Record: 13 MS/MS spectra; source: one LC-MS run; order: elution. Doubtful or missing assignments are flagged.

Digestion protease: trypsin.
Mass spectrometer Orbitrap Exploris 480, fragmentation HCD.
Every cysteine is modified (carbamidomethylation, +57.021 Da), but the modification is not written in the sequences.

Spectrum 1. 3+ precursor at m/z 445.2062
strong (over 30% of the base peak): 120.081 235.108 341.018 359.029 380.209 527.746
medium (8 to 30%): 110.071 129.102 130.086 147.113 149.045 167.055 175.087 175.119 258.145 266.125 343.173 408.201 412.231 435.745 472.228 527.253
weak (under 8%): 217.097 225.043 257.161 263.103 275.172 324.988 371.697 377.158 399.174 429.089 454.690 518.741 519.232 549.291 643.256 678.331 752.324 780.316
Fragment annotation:
110.071,imm. H
120.081,imm. F
175.119,y1+
235.108,a2+
263.103,b2+
343.173,y3-NH3+
408.201,y7++
472.228,y8++
527.746,y9-NH3++
678.331,y6+
Suggested sequence: DFQQHFNGNAR (probable, 85%)
Molecular formula: C57H80N20O18; Precursor error: +0.6 ppm

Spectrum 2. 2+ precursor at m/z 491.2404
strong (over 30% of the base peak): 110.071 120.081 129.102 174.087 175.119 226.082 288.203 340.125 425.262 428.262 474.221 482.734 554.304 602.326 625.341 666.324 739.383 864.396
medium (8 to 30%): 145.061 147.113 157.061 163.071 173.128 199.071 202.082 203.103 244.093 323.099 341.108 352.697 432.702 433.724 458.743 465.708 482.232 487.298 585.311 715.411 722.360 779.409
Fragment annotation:
120.081,imm. F
145.061,y2-H2O+
163.071,y2+
482.232,p-H2O++
482.734,p-NH3++
585.311,b5+
Suggested sequence: KRGENFSGS (likely, 65%)

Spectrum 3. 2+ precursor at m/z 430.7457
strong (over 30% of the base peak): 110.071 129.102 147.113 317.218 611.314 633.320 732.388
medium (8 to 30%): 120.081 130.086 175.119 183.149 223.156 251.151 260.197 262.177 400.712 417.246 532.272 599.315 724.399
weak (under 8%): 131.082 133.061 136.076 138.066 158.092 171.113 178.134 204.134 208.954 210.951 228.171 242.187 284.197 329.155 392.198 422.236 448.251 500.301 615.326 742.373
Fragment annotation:
158.092,y1-NH3+
175.119,y1+
228.171,b2+
417.246,y3+
422.236,p-NH3++
532.272,y4+
633.320,y5+
732.388,y6+
Suggested sequence: KVTDLER (probable, 90%)
Molecular formula: C36H65N11O13; Precursor error: +0.6 ppm

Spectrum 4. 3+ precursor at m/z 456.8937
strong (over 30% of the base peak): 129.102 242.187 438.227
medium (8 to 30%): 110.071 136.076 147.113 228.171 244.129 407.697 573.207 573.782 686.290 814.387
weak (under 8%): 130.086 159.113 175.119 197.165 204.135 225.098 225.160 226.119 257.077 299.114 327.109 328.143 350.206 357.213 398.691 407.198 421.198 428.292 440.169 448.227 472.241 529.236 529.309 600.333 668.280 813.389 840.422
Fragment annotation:
110.071,imm. H
129.102,y1-H2O+
130.086,y1-NH3+
136.076,imm. Y
147.113,y1+
244.129,y2-NH3+
357.213,y3-NH3+
Suggested sequence: HHQTYVDNLNK (possible, 60%)

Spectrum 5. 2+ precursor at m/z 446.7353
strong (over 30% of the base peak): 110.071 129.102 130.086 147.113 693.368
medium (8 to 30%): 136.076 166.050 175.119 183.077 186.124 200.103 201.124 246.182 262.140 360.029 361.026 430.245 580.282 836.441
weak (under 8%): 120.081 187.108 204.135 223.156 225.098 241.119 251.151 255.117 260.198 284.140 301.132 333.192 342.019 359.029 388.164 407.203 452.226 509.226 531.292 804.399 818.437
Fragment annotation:
136.076,imm. Y
175.119,y1+
183.077,b2-NH3+
200.103,b2+
452.226,y3+
580.282,y4+
693.368,y5+
804.399,y6-NH3+
Suggested sequence: AQLQNYR (likely, 80%)

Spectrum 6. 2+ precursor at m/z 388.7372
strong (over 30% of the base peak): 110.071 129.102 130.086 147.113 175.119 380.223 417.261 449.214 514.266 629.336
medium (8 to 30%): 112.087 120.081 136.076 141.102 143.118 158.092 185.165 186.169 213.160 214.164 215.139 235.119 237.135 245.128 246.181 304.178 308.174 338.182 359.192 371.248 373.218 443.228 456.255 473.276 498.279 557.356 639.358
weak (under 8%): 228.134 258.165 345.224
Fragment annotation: no assignments
Suggested sequence: unassigned

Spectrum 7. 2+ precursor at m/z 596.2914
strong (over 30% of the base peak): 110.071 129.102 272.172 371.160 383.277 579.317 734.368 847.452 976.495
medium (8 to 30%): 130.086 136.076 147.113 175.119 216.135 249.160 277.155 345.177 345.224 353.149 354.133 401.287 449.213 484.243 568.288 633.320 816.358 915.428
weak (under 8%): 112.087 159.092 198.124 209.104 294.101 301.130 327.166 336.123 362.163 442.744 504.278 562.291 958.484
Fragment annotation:
112.087,imm. R-NH3
136.076,imm. Y
175.119,y1+
249.160,a2+
272.172,y2+
277.155,b2+
449.213,y8-H2O++
816.358,y7+
915.428,y8+
Suggested sequence: YLVNNSNDPR (likely, 65%)

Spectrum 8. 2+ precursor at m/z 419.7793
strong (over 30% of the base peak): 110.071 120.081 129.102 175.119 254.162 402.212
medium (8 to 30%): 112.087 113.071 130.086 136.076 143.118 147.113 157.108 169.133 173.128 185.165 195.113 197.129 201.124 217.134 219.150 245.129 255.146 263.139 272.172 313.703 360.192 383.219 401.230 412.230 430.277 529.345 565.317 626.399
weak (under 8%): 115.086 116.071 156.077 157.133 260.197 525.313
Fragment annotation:
112.087,imm. R-NH3
157.108,y1-H2O+
175.119,y1+
185.165,a2+
313.703,y6++
430.277,y4+
529.345,y5+
626.399,y6+
Suggested sequence: VIPVALAR (possible, 40%) / VIPVAIAR (possible, 40%)

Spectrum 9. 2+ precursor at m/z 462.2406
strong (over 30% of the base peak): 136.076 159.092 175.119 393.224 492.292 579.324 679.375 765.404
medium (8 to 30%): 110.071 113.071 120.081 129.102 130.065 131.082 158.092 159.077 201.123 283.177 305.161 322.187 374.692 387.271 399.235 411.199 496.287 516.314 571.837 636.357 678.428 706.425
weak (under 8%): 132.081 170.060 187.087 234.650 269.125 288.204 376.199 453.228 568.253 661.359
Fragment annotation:
120.081,imm. F
131.082,a2+
158.092,y1-NH3+
159.077,b2+
159.092,imm. W
175.119,y1+
305.161,y2-NH3+
322.187,y2+
374.692,y6-NH3++
376.199,y3-NH3+
393.224,y3+
492.292,y4+
579.324,y5+
765.404,y6+
Suggested sequence: GTWSVAFR (confident, 98%)
Molecular formula: C43H62N12O11; Precursor error: +0.6 ppm

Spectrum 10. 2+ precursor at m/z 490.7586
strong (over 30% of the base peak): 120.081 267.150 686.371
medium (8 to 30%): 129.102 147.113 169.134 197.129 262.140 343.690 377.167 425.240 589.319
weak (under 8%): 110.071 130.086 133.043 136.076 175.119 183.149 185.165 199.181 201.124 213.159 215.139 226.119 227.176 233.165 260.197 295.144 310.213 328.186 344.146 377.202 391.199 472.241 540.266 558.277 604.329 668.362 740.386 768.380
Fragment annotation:
120.081,imm. F
129.102,y1-H2O+
130.086,y1-NH3+
147.113,y1+
169.134,internal-PV-CO
185.165,internal-VL-CO
197.129,internal-PV
213.159,internal-VL
262.140,y2+
267.150,a2+
295.144,b2+
310.213,internal-PVL
328.186,internal-VLD
343.690,y6++
344.146,internal-LDD
377.167,y3+
425.240,internal-PVLD
472.241,y4-H2O+
540.266,internal-PVLDD
589.319,y5+
668.362,y6-H2O+
686.371,y6+
Suggested sequence: FFPVLDDK (probable, 85%)
Molecular formula: C48H69N9O13; Precursor error: +1.2 ppm

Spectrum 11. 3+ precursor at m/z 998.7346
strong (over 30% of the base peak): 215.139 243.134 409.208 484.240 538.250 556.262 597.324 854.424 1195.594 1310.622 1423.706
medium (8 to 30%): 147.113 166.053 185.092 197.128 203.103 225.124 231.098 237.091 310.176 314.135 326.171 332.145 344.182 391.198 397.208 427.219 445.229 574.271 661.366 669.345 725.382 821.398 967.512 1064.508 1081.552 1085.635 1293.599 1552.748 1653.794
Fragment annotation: no assignments
Suggested sequence: no reliable match

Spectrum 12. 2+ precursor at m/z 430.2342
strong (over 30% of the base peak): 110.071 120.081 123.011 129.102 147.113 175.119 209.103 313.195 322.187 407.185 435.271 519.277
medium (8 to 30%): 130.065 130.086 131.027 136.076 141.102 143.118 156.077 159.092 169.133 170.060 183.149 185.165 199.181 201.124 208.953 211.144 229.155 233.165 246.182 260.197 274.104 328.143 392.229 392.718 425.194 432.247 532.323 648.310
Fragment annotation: no assignments
Suggested sequence: none found

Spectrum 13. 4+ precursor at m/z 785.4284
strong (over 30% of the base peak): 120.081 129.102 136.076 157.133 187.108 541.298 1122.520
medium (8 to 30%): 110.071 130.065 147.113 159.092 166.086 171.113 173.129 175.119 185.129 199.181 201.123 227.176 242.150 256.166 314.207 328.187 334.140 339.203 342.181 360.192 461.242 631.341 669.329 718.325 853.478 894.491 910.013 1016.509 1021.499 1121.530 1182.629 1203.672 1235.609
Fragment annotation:
110.071,imm. H
120.081,imm. F
129.102,y1-H2O+
147.113,y1+
157.133,a2+
159.092,imm. W
185.129,b2+
334.140,internal-DFA
631.341,y5+
853.478,b15++
910.013,b16++
1021.499,y9+
Suggested sequence: AILADQQAFLRDHLLLWIGDFAQDIQK (possible, 60%)